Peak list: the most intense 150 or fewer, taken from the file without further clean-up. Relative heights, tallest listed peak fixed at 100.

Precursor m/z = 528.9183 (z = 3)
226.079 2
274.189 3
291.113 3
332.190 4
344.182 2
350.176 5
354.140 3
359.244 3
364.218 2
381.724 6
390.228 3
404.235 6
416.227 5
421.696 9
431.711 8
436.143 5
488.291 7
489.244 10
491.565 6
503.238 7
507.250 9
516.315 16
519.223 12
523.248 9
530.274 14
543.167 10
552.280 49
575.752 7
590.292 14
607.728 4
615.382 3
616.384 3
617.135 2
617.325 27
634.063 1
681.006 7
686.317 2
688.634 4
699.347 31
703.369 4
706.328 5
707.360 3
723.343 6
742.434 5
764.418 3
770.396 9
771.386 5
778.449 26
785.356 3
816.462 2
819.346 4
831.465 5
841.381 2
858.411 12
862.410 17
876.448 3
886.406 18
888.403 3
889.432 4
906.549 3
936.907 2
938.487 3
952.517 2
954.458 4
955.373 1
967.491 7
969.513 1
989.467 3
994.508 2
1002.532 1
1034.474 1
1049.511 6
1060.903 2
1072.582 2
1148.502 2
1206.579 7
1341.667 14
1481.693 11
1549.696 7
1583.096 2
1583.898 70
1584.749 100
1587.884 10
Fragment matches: 226.08 is b2-NH3 | 274.19 is y2 | 350.18 is y5 2+ | 431.71 is y6 2+ | 523.25 is precursor-NH3 3+ | 552.28 is y4 | 699.35 is y5 | 723.34 is b5 | 858.41 is a6 | 862.41 is y6 | 886.41 is b6 | 1148.50 is b8 | 1584.75 is precursor
Candidate sequences:
- NQHK[hydroxyisobutyryl]EYFDYVR (confidence 0.90)
Molecular formula: C72H101N19O22; Monoisotopic mass: 1583.7369 Da; Cleavages seen: 5 of 10; Source protein: Phytanoyl-CoA hydroxylase-interacting protein-like (Phyhipl, Q8BGT8); Location: 188-198; Measured neutral mass: 1583.733 Da

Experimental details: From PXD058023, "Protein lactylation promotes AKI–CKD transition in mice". The origin of the sample is Mus musculus. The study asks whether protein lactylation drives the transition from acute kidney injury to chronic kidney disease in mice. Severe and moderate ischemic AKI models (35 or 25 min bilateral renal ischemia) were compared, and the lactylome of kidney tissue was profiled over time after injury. Kidney tissue ground in liquid nitrogen and lysed in 8 M urea with deacetylase inhibitors (NAM, TSA). Proteins reduced with DTT, alkylated with iodoacetamide and digested with trypsin. Lactyl-lysine peptides enriched, analysed by LC-MS/MS on a timsTOF Pro. Conditions of this sample: material: kidney. Proteins were digested with trypsin. Measurements were performed with timsTOF Pro as the instrument. Fragments with a clear isotope pattern were recalculated as singly charged ions.